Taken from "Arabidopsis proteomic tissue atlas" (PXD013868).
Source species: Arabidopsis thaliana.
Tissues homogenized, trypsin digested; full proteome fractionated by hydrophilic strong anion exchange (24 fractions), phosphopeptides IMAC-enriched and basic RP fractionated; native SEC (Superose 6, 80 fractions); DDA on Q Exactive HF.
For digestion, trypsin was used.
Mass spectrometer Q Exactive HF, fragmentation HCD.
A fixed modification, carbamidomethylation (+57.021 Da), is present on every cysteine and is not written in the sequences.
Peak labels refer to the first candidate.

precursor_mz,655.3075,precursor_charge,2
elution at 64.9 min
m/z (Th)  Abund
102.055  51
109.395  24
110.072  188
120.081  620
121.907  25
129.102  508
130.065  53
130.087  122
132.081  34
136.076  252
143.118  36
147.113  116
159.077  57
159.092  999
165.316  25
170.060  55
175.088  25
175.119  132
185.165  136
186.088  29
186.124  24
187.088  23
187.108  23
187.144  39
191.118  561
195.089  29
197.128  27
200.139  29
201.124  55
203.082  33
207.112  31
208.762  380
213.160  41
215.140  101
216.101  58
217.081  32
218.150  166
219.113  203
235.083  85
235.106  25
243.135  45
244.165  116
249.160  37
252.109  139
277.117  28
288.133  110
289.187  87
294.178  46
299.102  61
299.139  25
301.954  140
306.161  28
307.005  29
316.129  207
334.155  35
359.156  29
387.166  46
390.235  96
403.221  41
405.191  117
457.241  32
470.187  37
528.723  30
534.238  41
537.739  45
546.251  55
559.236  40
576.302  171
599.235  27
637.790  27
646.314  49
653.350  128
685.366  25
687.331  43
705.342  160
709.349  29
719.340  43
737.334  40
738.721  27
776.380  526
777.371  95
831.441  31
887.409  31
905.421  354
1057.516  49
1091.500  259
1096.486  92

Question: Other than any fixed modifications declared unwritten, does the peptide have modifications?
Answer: No reportable modification.

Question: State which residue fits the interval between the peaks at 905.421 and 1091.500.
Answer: That is a gap of 186.079, so it matches tryptophan (W) (residue mass 186.079).

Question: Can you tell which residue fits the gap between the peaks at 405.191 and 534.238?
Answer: That is a gap of 129.047, so it matches glutamate (E) (residue mass 129.043).

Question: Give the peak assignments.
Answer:
218.150	y2 +KA
289.187	y3 +A
390.235	y4 +T
576.302	y6 +GE
705.342	y7 +E
776.380	y8 +A
905.421	y9 +E
1091.500	y10 +W
546.251	y10++
219.113	b2 +AF
405.191	b3 +W
534.238	b4 +E
200.139	y2-H2O
201.124	y2-NH3
687.331	y7-H2O
887.409	y9-H2O
537.739	y10-NH3++
191.118	a2
288.133	internal WE-CO
306.161	internal FW-CO
316.129	internal WE
334.155	internal FW
359.156	internal GETA
387.166	internal WEA
102.055	imm(E)
120.081	imm(F)
159.092	imm(W)

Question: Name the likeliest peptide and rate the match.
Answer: AFWEAEGETAKA
Confidence: secure, 99%
Other candidates: none in contention

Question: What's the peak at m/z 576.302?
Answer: The identity of the m/z 576.302 peak is y6: the last 6 residues (GETAKA), charge 1+.

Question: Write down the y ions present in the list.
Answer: y2, y3, y4, y6, y7, y8, y9 and y10.